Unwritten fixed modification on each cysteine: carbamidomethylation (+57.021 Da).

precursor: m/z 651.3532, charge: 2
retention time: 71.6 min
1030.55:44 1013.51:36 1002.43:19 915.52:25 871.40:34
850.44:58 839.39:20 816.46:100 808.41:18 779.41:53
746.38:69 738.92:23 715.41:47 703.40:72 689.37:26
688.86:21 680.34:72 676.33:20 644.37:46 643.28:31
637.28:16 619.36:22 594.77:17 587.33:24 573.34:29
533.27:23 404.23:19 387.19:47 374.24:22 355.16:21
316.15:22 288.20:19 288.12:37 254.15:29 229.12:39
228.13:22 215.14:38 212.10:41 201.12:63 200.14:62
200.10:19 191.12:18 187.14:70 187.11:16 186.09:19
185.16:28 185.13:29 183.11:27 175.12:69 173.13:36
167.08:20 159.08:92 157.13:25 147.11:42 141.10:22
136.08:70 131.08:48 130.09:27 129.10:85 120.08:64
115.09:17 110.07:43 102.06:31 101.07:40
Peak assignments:
y1 +K 147.11
y3 +NI 374.24
y5 +AQ 573.34
y6 +A 644.37
y7 +A 715.41
y8 +T 816.46
y9 +V 915.52
y10 +D 1030.55
b2 +AS 159.08
b4 +ID 387.19
y1-H2O 129.10
y1-NH3 130.09
b3-H2O 254.15
a2 131.08
internal SID 316.15
imm(Q) 101.07
Candidate: ASIDVTAAAQNIK - strong, 90%
Mods: none
Molecular formula: C55H96N16O20
Calculated mass: 1300.6987 Da
Precursor mass error: -5.2 ppm
Share of listed intensity explained: 31%
Cleavages seen: 9 of 12
Precursor neutral mass: 1300.692 Da

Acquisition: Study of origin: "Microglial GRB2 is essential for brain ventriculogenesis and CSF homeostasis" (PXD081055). The sample originates from Mus musculus. Sample details: material: whole brain; genotype: microglia-specific Grb2 knockout (Cx3cr1-Cre Grb2 fl/fl); health: hydrocephalus. Proteins were cut into peptides with trypsin. Which instrument and fragmentation? Q Exactive Plus and HCD.